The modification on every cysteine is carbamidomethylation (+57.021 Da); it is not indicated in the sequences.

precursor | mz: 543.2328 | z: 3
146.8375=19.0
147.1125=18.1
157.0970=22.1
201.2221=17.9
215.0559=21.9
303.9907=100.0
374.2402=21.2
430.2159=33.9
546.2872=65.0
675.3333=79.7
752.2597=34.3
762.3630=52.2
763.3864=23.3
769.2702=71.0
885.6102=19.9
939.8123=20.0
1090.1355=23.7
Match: EAHSDDNPSEGDGAVK 0.90
Modifications: none; Formula: C64H98N20O30; Error: +0.5 ppm; Explained intensity: 53%; Neutral mass: 1626.677 Da
Peak labels:
146.8375=19.0 [unknown]
147.1125=18.1 [y1]
157.0970=22.1 [unknown]
201.2221=17.9 [unknown]
215.0559=21.9 [unknown]
303.9907=100.0 [unknown]
374.2402=21.2 [y4]
430.2159=33.9 [y9++]
546.2872=65.0 [y6]
675.3333=79.7 [y7]
752.2597=34.3 [unknown]
762.3630=52.2 [y8]
763.3864=23.3 [unknown]
769.2702=71.0 [b7]
885.6102=19.9 [unknown]
939.8123=20.0 [unknown]
1090.1355=23.7 [unknown]

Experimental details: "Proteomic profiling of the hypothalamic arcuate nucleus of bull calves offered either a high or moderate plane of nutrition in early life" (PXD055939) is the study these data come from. Sample species: Bos taurus. Conditions of this sample: material: hypothalamic arcuate nucleus. Protein digestion was performed with trypsin. The peptide ions were fragmented by HCD; the mass spectrometer was Q Exactive HF.